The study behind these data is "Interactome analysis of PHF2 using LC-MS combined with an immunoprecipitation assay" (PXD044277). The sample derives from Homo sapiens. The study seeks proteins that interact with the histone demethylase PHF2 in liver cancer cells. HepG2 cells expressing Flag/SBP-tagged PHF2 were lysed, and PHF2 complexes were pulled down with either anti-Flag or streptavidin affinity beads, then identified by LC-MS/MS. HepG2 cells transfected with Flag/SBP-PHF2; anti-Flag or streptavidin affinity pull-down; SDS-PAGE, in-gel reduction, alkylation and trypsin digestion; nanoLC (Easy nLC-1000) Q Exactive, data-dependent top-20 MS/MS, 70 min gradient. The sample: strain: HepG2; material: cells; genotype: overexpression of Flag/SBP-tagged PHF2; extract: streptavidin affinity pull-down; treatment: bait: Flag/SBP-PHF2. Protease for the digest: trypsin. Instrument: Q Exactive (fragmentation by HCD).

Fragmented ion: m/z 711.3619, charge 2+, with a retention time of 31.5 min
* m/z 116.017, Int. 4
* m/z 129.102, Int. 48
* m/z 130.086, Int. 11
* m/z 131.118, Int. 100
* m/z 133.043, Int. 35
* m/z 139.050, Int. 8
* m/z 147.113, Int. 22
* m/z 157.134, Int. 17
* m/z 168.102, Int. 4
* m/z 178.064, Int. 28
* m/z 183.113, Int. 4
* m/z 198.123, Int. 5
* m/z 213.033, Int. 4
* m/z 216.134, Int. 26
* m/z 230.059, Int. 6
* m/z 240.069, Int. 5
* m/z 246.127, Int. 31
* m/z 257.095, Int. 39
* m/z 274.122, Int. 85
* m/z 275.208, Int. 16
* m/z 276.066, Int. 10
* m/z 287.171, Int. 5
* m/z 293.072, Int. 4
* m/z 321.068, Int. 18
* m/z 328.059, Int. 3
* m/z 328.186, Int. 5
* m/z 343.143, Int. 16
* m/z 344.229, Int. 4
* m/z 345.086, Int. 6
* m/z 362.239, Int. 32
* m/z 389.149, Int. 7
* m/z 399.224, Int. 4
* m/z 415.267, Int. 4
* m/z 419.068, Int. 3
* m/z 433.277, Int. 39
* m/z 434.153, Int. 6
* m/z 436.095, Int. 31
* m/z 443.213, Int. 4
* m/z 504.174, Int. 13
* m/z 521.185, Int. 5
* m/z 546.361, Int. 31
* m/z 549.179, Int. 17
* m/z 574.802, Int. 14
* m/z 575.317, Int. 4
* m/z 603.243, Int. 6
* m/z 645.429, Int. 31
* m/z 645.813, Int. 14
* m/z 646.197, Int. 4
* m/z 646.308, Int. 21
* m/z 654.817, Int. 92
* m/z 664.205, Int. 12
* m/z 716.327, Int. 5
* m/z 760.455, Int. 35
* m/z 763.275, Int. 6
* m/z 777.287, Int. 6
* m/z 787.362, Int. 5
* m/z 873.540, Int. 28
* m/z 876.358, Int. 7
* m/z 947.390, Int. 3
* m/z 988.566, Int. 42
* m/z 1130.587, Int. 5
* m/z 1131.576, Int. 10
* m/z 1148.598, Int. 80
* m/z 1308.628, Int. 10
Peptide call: IC(cam)C(cam)DLDVLASKK [0.99]
Monoisotopic mass: 1420.7054 Da
Share of listed intensity explained: 76%
Backbone bonds with an ion: 11 of 11
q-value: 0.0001
Source protein: Propionyl-CoA carboxylase beta chain, mitochondrial (PCCB, P05166)
Residues: 515-526
Residues whose order the peaks leave open: none
Matched peaks: y1-H2O 129.102; y1-NH3 130.086; Imm-C(cam) 133.043; y1 147.113; int. SK-H2O 198.123; int. SK 216.134; a2 246.127; b2 274.122; y2 275.208; int. C(cam)D 276.066; int. ASK 287.171; int. C(cam)C(cam)-CO 293.072; int. C(cam)C(cam) 321.068; int. LDV 328.186; y3-H2O 344.229; y3 362.239; int. C(cam)DL 389.149; int. DVLA 399.224; y4-H2O 415.267; y4 433.277; b3 434.153; int. C(cam)C(cam)D 436.095; int. DLDV 443.213; int. C(cam)DLD 504.174; a4 521.185; y5 546.361; b4 549.179; y10²⁺ 574.802; y6 645.429; y11-H2O²⁺ 645.813; y11-NH3²⁺ 646.308; y11²⁺ 654.817; y7 760.455; b6 777.287; y8 873.540; b7 876.358; y9 988.566; y10-H2O 1130.587; y10-NH3 1131.576; y10 1148.598; y11 1308.628